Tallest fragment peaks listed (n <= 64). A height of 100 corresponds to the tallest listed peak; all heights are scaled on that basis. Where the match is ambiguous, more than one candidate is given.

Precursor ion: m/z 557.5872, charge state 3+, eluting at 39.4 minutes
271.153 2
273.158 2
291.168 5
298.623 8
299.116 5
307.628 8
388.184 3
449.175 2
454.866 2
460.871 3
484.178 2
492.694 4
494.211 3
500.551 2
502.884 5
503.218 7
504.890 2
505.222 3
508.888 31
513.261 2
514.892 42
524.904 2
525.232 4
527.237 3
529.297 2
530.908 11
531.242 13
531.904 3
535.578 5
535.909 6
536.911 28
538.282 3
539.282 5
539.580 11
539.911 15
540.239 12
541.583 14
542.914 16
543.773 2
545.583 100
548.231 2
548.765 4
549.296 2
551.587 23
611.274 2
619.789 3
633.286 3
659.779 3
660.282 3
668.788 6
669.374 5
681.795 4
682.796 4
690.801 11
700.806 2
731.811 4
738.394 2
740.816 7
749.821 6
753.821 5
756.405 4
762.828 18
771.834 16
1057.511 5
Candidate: NRPTSISWDGLDSGK and a calcium ion in place of two protons (+37.947 Da), position not fixed by the fragments - probable, 90%
Measured neutral mass: 1669.740 Da
Fragment ions: 291.168 = y3; 700.806 = y13^2; 271.153 = b2; 669.374 = b6; 756.405 = b7; 548.231 = b9^2; 633.286 = b11^2; 690.801 = b12^2; 762.828 = b14^2; 273.158 = y3-H2O; 388.184 = y4-H2O; 449.175 = y8-H2O^2; 492.694 = y9-H2O^2; 538.282 = b5-H2O; 738.394 = b7-H2O; 681.795 = b12-H2O^2; 753.821 = b14-H2O^2; 551.587 = parent-H2O^3

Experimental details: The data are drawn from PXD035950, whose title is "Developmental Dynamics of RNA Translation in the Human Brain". Origin (species): Homo sapiens. The sample: material: cerebral cortex; time: adult. Cleaved with trypsin. Instrument: LTQ Orbitrap Velos; fragmentation: CID.